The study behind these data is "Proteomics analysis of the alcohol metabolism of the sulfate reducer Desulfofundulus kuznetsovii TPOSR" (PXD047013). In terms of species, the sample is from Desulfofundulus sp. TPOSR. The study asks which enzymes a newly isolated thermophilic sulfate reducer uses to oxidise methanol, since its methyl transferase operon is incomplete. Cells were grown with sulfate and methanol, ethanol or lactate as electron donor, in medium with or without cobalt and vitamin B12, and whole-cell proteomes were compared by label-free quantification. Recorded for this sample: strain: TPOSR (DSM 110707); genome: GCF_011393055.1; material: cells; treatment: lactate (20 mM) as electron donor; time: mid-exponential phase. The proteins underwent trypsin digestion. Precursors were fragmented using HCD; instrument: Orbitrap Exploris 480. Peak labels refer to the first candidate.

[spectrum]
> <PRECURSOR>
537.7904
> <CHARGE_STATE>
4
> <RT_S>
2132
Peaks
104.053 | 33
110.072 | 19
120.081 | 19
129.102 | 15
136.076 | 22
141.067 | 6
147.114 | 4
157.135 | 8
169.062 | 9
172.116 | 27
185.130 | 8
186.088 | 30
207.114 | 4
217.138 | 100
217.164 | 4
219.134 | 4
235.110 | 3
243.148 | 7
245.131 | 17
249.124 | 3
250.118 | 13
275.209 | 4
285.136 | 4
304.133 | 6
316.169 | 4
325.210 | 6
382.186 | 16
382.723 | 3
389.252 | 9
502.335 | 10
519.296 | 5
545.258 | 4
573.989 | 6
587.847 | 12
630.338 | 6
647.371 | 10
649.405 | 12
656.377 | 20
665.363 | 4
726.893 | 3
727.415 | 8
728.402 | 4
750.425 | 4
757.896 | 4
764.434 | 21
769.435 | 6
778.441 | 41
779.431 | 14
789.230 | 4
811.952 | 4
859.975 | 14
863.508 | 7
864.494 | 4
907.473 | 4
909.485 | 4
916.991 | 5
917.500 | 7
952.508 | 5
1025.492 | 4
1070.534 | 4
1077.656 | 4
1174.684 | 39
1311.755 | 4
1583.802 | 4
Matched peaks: 147.114 = y1 +K, 275.209 = y2 +K, 389.252 = y3 +N, 502.335 = y4 +L, 649.405 = y5 +F, 325.210 = y5(2+), 217.138 = y5(3+), 764.434 = y6 +D, 382.723 = y6(2+), 863.508 = y7 +V, 1174.684 = y10 +PTL, 587.847 = y10(2+), 1311.755 = y11 +H, 656.377 = y11(2+), 778.441 = y13(2+) +PF, 519.296 = y13(3+), 859.975 = y14(2+) +Y, 916.991 = y15(2+) +N, 952.508 = y16(2+) +A, 245.131 = b2 +MI, 316.169 = b3 +A, 129.102 = y1-H2O, 647.371 = y11-H2O(2+), 769.435 = y13-H2O(2+), 157.135 = int. IA-CO, 185.130 = int. IA, 186.088 = int. AN, 243.148 = int. NK, 285.136 = int. FH, 382.186 = int. PFH, 104.053 = M immonium, 110.072 = H immonium, 120.081 = F immonium, 136.076 = Y immonium, 917.500 = y15(2+) M+1
First choice: MIANYPFHPTLVDFLNKK, 99%
Modified residues: none
Chemical formula: C102H154N24O25S
Share of listed intensity explained: 76%
Source protein: DUF7744 domain-containing protein (SAMN02745219_00714, A0A1M6CPV5)
Residues: 353-370
Observed mass: 2147.132 Da
Order not fixed by the main ion series: M1-I2, P6-F7, P9-L11